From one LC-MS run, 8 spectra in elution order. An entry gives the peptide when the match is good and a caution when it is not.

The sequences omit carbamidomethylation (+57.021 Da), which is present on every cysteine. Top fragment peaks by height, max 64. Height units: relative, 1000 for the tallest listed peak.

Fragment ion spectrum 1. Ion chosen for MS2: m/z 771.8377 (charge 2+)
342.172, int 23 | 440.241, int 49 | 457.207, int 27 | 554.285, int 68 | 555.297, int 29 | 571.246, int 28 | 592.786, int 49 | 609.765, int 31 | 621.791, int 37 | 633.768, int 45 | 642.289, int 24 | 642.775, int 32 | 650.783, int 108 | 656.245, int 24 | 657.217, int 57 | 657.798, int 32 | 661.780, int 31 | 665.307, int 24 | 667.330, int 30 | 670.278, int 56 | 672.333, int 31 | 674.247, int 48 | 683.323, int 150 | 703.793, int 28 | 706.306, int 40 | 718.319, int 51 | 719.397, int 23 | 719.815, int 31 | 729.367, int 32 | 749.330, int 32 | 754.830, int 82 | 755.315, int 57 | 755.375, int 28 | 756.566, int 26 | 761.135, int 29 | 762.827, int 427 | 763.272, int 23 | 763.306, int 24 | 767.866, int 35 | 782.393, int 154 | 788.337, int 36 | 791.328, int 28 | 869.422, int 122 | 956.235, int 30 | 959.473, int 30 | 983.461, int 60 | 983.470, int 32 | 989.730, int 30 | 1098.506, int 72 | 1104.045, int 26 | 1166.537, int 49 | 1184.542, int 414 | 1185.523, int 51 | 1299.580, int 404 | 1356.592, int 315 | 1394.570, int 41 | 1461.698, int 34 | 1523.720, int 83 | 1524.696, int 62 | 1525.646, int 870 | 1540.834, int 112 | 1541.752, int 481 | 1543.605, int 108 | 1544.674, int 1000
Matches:
  WGN[Deamidated]SNNSVENHQR (0.95)
Molecular formula: C62H91N23O24 | Calculated mass: 1541.6607 Da
Ions assigned:
342.172, int 23 n/a | 440.241, int 49 y(3) | 457.207, int 27 n/a | 554.285, int 68 y(4) | 555.297, int 29 n/a | 571.246, int 28 n/a | 592.786, int 49 n/a | 609.765, int 31 n/a | 621.791, int 37 n/a | 633.768, int 45 n/a | 642.289, int 24 n/a | 642.775, int 32 n/a | 650.783, int 108 n/a | 656.245, int 24 b(6)-H2O | 657.217, int 57 b(6)-NH3 | 657.798, int 32 n/a | 661.780, int 31 n/a | 665.307, int 24 y(5)-H2O | 667.330, int 30 n/a | 670.278, int 56 y(12)-NH3 2+ | 672.333, int 31 n/a | 674.247, int 48 b(6) | 683.323, int 150 y(5) | 703.793, int 28 n/a | 706.306, int 40 n/a | 718.319, int 51 n/a | 719.397, int 23 n/a | 719.815, int 31 n/a | 729.367, int 32 n/a | 749.330, int 32 n/a | 754.830, int 82 n/a | 755.315, int 57 n/a | 755.375, int 28 n/a | 756.566, int 26 n/a | 761.135, int 29 n/a | 762.827, int 427 precursor-H2O 2+ | 763.272, int 23 n/a | 763.306, int 24 n/a | 767.866, int 35 n/a | 782.393, int 154 y(6) | 788.337, int 36 n/a | 791.328, int 28 n/a | 869.422, int 122 y(7) | 956.235, int 30 n/a | 959.473, int 30 n/a | 983.461, int 60 n/a | 983.470, int 32 y(8) | 989.730, int 30 n/a | 1098.506, int 72 n/a | 1104.045, int 26 n/a | 1166.537, int 49 y(10)-H2O | 1184.542, int 414 y(10) | 1185.523, int 51 n/a | 1299.580, int 404 y(11) | 1356.592, int 315 y(12) | 1394.570, int 41 n/a | 1461.698, int 34 n/a | 1523.720, int 83 n/a | 1524.696, int 62 n/a | 1525.646, int 870 n/a | 1540.834, int 112 n/a | 1541.752, int 481 n/a | 1543.605, int 108 n/a | 1544.674, int 1000 n/a

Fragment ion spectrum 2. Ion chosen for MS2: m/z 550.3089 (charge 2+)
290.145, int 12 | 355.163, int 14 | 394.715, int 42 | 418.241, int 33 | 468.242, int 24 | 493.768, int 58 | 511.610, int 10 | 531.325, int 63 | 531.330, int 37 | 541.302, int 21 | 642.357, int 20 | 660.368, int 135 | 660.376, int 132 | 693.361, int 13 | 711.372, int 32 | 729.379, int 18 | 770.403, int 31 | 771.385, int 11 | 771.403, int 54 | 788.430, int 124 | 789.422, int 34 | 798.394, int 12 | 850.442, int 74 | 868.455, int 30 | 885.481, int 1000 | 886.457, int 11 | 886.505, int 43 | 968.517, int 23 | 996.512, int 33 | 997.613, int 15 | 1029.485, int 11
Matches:
  LTPQQ[Deamidated]IKDR (0.98)
Molecular formula: C47H82N14O16 | Calculated mass: 1098.6033 Da | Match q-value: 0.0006
Ions assigned:
290.145, int 12 y(2) | 355.163, int 14 int(PQQ[Deamidated]) | 394.715, int 42 y(6) 2+ | 418.241, int 33 y(3) | 468.242, int 24 int(PQQ[Deamidated]I) | 493.768, int 58 y(8) 2+ | 511.610, int 10 n/a | 531.325, int 63 y(4) | 531.330, int 37 n/a | 541.302, int 21 precursor-H2O 2+ | 642.357, int 20 y(5)-H2O | 660.368, int 135 y(5) | 660.376, int 132 n/a | 693.361, int 13 n/a | 711.372, int 32 int(PQQ[Deamidated]IKD) | 729.379, int 18 n/a | 770.403, int 31 n/a | 771.385, int 11 n/a | 771.403, int 54 y(6)-NH3 | 788.430, int 124 y(6) | 789.422, int 34 n/a | 798.394, int 12 n/a | 850.442, int 74 n/a | 868.455, int 30 y(7)-NH3 | 885.481, int 1000 y(7) | 886.457, int 11 n/a | 886.505, int 43 n/a | 968.517, int 23 y(8)-H2O | 996.512, int 33 n/a | 997.613, int 15 n/a | 1029.485, int 11 n/a

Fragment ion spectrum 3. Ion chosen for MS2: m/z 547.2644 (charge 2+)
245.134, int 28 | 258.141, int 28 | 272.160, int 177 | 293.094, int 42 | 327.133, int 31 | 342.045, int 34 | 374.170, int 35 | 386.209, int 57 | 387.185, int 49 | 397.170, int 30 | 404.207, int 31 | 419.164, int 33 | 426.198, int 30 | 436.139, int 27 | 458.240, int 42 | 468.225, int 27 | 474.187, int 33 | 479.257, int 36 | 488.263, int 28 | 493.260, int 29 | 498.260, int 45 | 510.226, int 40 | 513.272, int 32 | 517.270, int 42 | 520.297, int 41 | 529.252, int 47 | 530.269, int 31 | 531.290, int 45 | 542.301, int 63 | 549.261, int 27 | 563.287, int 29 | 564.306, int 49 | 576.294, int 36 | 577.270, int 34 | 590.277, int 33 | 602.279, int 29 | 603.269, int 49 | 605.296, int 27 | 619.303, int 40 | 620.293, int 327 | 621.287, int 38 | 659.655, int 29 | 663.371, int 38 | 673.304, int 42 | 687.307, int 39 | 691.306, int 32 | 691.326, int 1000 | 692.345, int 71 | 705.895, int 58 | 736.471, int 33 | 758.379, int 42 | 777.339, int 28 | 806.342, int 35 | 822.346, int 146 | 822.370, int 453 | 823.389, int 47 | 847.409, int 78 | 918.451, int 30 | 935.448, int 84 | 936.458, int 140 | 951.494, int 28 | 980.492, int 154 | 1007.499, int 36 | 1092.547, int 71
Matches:
  SALMAESQQ[Deamidated]K (0.80)
  SALMAESQ[Deamidated]QK (0.20)
Too few site-determining ions to place the modification firmly.
Ions assigned for the leading candidate:
245.134, int 28 int(LM) | 258.141, int 28 n/a | 272.160, int 177 b(3) | 293.094, int 42 n/a | 327.133, int 31 n/a | 342.045, int 34 n/a | 374.170, int 35 n/a | 386.209, int 57 n/a | 387.185, int 49 y(3)-NH3 | 397.170, int 30 n/a | 404.207, int 31 y(3) | 419.164, int 33 n/a | 426.198, int 30 n/a | 436.139, int 27 n/a | 458.240, int 42 n/a | 468.225, int 27 y(8) 2+ | 474.187, int 33 n/a | 479.257, int 36 n/a | 488.263, int 28 n/a | 493.260, int 29 n/a | 498.260, int 45 n/a | 510.226, int 40 n/a | 513.272, int 32 n/a | 517.270, int 42 n/a | 520.297, int 41 n/a | 529.252, int 47 n/a | 530.269, int 31 n/a | 531.290, int 45 n/a | 542.301, int 63 n/a | 549.261, int 27 n/a | 563.287, int 29 n/a | 564.306, int 49 n/a | 576.294, int 36 n/a | 577.270, int 34 n/a | 590.277, int 33 n/a | 602.279, int 29 y(5)-H2O | 603.269, int 49 b(6) | 605.296, int 27 n/a | 619.303, int 40 n/a | 620.293, int 327 y(5) | 621.287, int 38 n/a | 659.655, int 29 n/a | 663.371, int 38 n/a | 673.304, int 42 y(6)-H2O | 687.307, int 39 n/a | 691.306, int 32 n/a | 691.326, int 1000 y(6) | 692.345, int 71 n/a | 705.895, int 58 n/a | 736.471, int 33 n/a | 758.379, int 42 n/a | 777.339, int 28 n/a | 806.342, int 35 n/a | 822.346, int 146 n/a | 822.370, int 453 y(7) | 823.389, int 47 n/a | 847.409, int 78 n/a | 918.451, int 30 n/a | 935.448, int 84 y(8) | 936.458, int 140 n/a | 951.494, int 28 n/a | 980.492, int 154 n/a | 1007.499, int 36 n/a | 1092.547, int 71 n/a

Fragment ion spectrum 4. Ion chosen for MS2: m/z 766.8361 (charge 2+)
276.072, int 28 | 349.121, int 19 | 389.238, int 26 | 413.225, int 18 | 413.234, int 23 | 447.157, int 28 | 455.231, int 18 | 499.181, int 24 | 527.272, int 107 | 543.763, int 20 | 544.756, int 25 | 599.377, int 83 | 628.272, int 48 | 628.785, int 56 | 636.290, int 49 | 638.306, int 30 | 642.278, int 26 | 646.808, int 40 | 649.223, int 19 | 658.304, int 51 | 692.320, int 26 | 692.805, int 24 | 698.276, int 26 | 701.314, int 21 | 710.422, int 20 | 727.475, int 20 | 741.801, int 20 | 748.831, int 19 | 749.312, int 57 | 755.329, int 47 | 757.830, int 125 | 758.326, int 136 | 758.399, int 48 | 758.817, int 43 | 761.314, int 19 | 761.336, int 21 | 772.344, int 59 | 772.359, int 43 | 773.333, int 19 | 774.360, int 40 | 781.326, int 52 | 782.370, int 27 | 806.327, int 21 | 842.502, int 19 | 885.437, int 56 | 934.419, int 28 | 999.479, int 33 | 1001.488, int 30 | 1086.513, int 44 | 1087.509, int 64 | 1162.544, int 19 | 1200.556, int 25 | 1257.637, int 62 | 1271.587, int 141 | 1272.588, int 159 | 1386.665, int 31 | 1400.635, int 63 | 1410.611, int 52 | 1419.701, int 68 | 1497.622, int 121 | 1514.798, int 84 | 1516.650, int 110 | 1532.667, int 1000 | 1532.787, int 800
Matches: no peptide assigned

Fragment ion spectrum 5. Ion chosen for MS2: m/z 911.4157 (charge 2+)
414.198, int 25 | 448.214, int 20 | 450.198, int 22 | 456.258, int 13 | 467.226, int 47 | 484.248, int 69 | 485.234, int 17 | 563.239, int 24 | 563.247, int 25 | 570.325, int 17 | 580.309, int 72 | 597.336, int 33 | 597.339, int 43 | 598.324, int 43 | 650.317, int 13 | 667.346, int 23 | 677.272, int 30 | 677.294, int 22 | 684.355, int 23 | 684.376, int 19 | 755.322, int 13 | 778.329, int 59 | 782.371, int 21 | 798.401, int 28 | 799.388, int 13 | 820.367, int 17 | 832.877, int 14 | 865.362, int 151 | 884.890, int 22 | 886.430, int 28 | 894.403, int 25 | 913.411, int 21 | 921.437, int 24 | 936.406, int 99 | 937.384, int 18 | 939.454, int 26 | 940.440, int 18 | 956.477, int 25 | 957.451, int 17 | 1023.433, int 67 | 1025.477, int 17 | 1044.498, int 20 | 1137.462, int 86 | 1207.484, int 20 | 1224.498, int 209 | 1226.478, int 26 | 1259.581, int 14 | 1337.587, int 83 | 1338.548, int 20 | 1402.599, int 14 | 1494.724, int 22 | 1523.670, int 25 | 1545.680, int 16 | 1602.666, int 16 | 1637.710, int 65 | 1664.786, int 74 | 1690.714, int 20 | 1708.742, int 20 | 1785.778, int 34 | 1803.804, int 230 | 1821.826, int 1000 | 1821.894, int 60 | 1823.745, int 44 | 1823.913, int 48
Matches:
  LANN[Deamidated]ALSNSASTNDGDTR (0.70)
  LAN[Deamidated]NALSNSASTNDGDTR (0.30)
Too few site-determining ions to place the modification firmly.
Ions assigned for the leading candidate:
414.198, int 25 b(4) | 448.214, int 20 y(4) | 450.198, int 22 n/a | 456.258, int 13 n/a | 467.226, int 47 b(5)-H2O | 484.248, int 69 n/a | 485.234, int 17 b(5) | 563.239, int 24 y(5) | 563.247, int 25 n/a | 570.325, int 17 a(6) | 580.309, int 72 b(6)-H2O | 597.336, int 33 n/a | 597.339, int 43 n/a | 598.324, int 43 b(6) | 650.317, int 13 n/a | 667.346, int 23 b(7)-H2O | 677.272, int 30 n/a | 677.294, int 22 y(6) | 684.355, int 23 n/a | 684.376, int 19 n/a | 755.322, int 13 n/a | 778.329, int 59 y(7) | 782.371, int 21 b(8)-NH3 | 798.401, int 28 n/a | 799.388, int 13 b(8) | 820.367, int 17 n/a | 832.877, int 14 n/a | 865.362, int 151 y(8) | 884.890, int 22 n/a | 886.430, int 28 b(9) | 894.403, int 25 n/a | 913.411, int 21 n/a | 921.437, int 24 n/a | 936.406, int 99 y(9) | 937.384, int 18 n/a | 939.454, int 26 b(10)-H2O | 940.440, int 18 b(10)-NH3 | 956.477, int 25 n/a | 957.451, int 17 b(10) | 1023.433, int 67 y(10) | 1025.477, int 17 n/a | 1044.498, int 20 b(11) | 1137.462, int 86 y(11) | 1207.484, int 20 y(12)-NH3 | 1224.498, int 209 y(12) | 1226.478, int 26 n/a | 1259.581, int 14 b(13) | 1337.587, int 83 y(13) | 1338.548, int 20 n/a | 1402.599, int 14 n/a | 1494.724, int 22 n/a | 1523.670, int 25 y(15) | 1545.680, int 16 n/a | 1602.666, int 16 n/a | 1637.710, int 65 y(16) | 1664.786, int 74 n/a | 1690.714, int 20 y(17)-H2O | 1708.742, int 20 y(17) | 1785.778, int 34 n/a | 1803.804, int 230 n/a | 1821.826, int 1000 precursor | 1821.894, int 60 n/a | 1823.745, int 44 n/a | 1823.913, int 48 n/a

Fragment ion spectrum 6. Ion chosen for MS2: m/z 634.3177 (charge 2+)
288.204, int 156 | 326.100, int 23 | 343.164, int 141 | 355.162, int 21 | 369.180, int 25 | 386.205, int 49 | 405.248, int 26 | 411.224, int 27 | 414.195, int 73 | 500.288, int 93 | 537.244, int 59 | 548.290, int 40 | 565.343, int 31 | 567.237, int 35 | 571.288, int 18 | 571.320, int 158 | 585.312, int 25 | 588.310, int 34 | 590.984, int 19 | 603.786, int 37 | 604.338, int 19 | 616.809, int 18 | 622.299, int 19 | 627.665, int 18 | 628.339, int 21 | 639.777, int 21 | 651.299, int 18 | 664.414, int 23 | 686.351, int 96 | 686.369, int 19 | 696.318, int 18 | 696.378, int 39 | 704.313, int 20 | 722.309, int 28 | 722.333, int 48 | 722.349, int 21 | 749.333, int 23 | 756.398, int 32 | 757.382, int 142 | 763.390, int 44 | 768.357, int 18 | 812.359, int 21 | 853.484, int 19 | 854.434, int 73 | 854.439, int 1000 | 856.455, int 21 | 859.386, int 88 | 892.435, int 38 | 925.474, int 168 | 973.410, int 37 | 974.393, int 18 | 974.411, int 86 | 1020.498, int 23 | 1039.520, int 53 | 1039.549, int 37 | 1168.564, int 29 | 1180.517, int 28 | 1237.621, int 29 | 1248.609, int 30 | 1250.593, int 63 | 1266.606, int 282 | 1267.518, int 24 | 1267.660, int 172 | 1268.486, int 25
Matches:
  VENAPADAPN[Deamidated]IR (0.99)
Molecular formula: C53H86N16O20 | Calculated mass: 1266.6204 Da | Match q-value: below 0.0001
Ions assigned:
288.204, int 156 y(2) | 326.100, int 23 n/a | 343.164, int 141 b(3) | 355.162, int 21 int(APAD) | 369.180, int 25 n/a | 386.205, int 49 y(3)-NH3 | 405.248, int 26 n/a | 411.224, int 27 n/a | 414.195, int 73 b(4) | 500.288, int 93 y(4) | 537.244, int 59 n/a | 548.290, int 40 n/a | 565.343, int 31 n/a | 567.237, int 35 n/a | 571.288, int 18 n/a | 571.320, int 158 y(5) | 585.312, int 25 n/a | 588.310, int 34 n/a | 590.984, int 19 n/a | 603.786, int 37 n/a | 604.338, int 19 n/a | 616.809, int 18 n/a | 622.299, int 19 n/a | 627.665, int 18 n/a | 628.339, int 21 n/a | 639.777, int 21 n/a | 651.299, int 18 n/a | 664.414, int 23 n/a | 686.351, int 96 y(6) | 686.369, int 19 n/a | 696.318, int 18 n/a | 696.378, int 39 n/a | 704.313, int 20 n/a | 722.309, int 28 n/a | 722.333, int 48 n/a | 722.349, int 21 n/a | 749.333, int 23 n/a | 756.398, int 32 n/a | 757.382, int 142 y(7) | 763.390, int 44 n/a | 768.357, int 18 b(8) | 812.359, int 21 n/a | 853.484, int 19 n/a | 854.434, int 73 n/a | 854.439, int 1000 y(8) | 856.455, int 21 n/a | 859.386, int 88 n/a | 892.435, int 38 n/a | 925.474, int 168 y(9) | 973.410, int 37 n/a | 974.393, int 18 n/a | 974.411, int 86 n/a | 1020.498, int 23 n/a | 1039.520, int 53 y(10) | 1039.549, int 37 n/a | 1168.564, int 29 y(11) | 1180.517, int 28 n/a | 1237.621, int 29 n/a | 1248.609, int 30 n/a | 1250.593, int 63 n/a | 1266.606, int 282 n/a | 1267.518, int 24 n/a | 1267.660, int 172 n/a | 1268.486, int 25 n/a

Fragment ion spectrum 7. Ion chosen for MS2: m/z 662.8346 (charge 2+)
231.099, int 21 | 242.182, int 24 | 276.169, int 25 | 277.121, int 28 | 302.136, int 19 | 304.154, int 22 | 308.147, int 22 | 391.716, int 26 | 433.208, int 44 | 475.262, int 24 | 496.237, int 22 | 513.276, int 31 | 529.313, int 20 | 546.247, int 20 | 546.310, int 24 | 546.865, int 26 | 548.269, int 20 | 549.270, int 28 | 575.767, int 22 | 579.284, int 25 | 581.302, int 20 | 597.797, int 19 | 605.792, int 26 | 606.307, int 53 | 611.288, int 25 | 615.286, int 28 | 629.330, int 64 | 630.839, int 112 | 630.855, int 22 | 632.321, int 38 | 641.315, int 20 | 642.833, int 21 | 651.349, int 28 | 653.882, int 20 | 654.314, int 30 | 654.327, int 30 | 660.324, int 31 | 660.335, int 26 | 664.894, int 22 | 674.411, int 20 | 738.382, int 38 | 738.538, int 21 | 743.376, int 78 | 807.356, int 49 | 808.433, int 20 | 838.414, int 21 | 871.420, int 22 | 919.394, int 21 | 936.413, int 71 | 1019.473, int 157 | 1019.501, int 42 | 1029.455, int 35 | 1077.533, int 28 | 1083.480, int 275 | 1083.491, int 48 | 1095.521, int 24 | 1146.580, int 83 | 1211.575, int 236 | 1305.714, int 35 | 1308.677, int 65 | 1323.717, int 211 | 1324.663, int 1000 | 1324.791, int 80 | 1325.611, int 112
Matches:
  IKFEM[Oxidation]EQ[Deamidated]NLR (0.85)
  IKFEM[Oxidation]EQN[Deamidated]LR (0.10)
Too few site-determining ions to place the modification firmly.
Molecular formula: C57H93N15O19S | Calculated mass: 1323.6493 Da | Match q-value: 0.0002
Ions assigned for the leading candidate:
231.099, int 21 n/a | 242.182, int 24 b(2) | 276.169, int 25 n/a | 277.121, int 28 n/a | 302.136, int 19 n/a | 304.154, int 22 n/a | 308.147, int 22 n/a | 391.716, int 26 n/a | 433.208, int 44 n/a | 475.262, int 24 n/a | 496.237, int 22 n/a | 513.276, int 31 y(4)-H2O | 529.313, int 20 n/a | 546.247, int 20 n/a | 546.310, int 24 n/a | 546.865, int 26 n/a | 548.269, int 20 n/a | 549.270, int 28 n/a | 575.767, int 22 b(9) 2+ | 579.284, int 25 n/a | 581.302, int 20 n/a | 597.797, int 19 n/a | 605.792, int 26 n/a | 606.307, int 53 n/a | 611.288, int 25 n/a | 615.286, int 28 n/a | 629.330, int 64 n/a | 630.839, int 112 precursor-CH4SO 2+ | 630.855, int 22 n/a | 632.321, int 38 n/a | 641.315, int 20 n/a | 642.833, int 21 n/a | 651.349, int 28 n/a | 653.882, int 20 n/a | 654.314, int 30 precursor-NH3 2+ | 654.327, int 30 n/a | 660.324, int 31 n/a | 660.335, int 26 y(5) | 664.894, int 22 n/a | 674.411, int 20 n/a | 738.382, int 38 n/a | 738.538, int 21 n/a | 743.376, int 78 n/a | 807.356, int 49 y(6) | 808.433, int 20 n/a | 838.414, int 21 n/a | 871.420, int 22 n/a | 919.394, int 21 y(7)-NH3 | 936.413, int 71 y(7) | 1019.473, int 157 n/a | 1019.501, int 42 n/a | 1029.455, int 35 n/a | 1077.533, int 28 n/a | 1083.480, int 275 y(8) | 1083.491, int 48 n/a | 1095.521, int 24 n/a | 1146.580, int 83 n/a | 1211.575, int 236 y(9) | 1305.714, int 35 n/a | 1308.677, int 65 n/a | 1323.717, int 211 n/a | 1324.663, int 1000 precursor | 1324.791, int 80 n/a | 1325.611, int 112 n/a

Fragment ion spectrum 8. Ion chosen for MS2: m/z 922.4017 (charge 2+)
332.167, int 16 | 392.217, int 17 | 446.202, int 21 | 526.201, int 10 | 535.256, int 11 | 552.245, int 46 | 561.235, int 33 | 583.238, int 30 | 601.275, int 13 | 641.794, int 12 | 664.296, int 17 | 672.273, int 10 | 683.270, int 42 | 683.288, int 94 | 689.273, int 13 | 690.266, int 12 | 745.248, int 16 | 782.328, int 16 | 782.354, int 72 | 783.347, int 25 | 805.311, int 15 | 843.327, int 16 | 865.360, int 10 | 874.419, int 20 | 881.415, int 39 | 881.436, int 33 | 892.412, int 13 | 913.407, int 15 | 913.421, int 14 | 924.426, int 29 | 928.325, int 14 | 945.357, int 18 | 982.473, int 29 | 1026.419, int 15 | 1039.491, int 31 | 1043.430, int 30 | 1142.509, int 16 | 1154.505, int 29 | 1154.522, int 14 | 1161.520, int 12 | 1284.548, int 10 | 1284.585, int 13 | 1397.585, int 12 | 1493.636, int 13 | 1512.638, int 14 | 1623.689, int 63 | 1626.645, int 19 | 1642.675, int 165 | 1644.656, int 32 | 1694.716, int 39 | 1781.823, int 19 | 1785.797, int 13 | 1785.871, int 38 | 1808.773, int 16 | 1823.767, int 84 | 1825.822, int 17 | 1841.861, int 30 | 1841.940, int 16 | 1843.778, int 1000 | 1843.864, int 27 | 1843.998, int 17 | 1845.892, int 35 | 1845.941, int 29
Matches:
  TVMNDQ[Deamidated]DGTVVMCGSTK (0.85)
  TVMNDQDGTVVMCGSTK picked at isotope +1 (0.05)
  TVMN[Deamidated]DQDGTVVMCGSTK (0.05)
Molecular formula: C72H122N20O30S3 | Calculated mass: 1842.7798 Da | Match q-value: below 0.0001
Ions assigned for the leading candidate:
332.167, int 16 b(3) | 392.217, int 17 y(4) | 446.202, int 21 b(4) | 526.201, int 10 n/a | 535.256, int 11 n/a | 552.245, int 46 y(5) | 561.235, int 33 b(5) | 583.238, int 30 n/a | 601.275, int 13 n/a | 641.794, int 12 n/a | 664.296, int 17 n/a | 672.273, int 10 b(6)-H2O | 683.270, int 42 n/a | 683.288, int 94 y(6) | 689.273, int 13 n/a | 690.266, int 12 b(6) | 745.248, int 16 n/a | 782.328, int 16 n/a | 782.354, int 72 y(7) | 783.347, int 25 n/a | 805.311, int 15 b(7) | 843.327, int 16 n/a | 865.360, int 10 n/a | 874.419, int 20 n/a | 881.415, int 39 y(8) | 881.436, int 33 n/a | 892.412, int 13 n/a | 913.407, int 15 precursor-H2O 2+ | 913.421, int 14 n/a | 924.426, int 29 n/a | 928.325, int 14 n/a | 945.357, int 18 b(9)-H2O | 982.473, int 29 y(9) | 1026.419, int 15 n/a | 1039.491, int 31 y(10) | 1043.430, int 30 n/a | 1142.509, int 16 n/a | 1154.505, int 29 n/a | 1154.522, int 14 y(11) | 1161.520, int 12 b(11) | 1284.548, int 10 n/a | 1284.585, int 13 n/a | 1397.585, int 12 n/a | 1493.636, int 13 n/a | 1512.638, int 14 y(14) | 1623.689, int 63 n/a | 1626.645, int 19 y(15)-NH3 | 1642.675, int 165 n/a | 1644.656, int 32 n/a | 1694.716, int 39 n/a | 1781.823, int 19 n/a | 1785.797, int 13 n/a | 1785.871, int 38 n/a | 1808.773, int 16 n/a | 1823.767, int 84 n/a | 1825.822, int 17 n/a | 1841.861, int 30 n/a | 1841.940, int 16 n/a | 1843.778, int 1000 n/a | 1843.864, int 27 n/a | 1843.998, int 17 n/a | 1845.892, int 35 n/a | 1845.941, int 29 n/a

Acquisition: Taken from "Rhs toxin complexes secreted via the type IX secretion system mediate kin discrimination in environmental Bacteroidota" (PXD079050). The analysed material came from Chryseobacterium nematophagum. The sample: material: culture supernatant (secreted proteins); genotype: wild type; time: overnight culture; extract: TCA precipitation. The protease here was trypsin. Instrument of acquisition: timsTOF HT.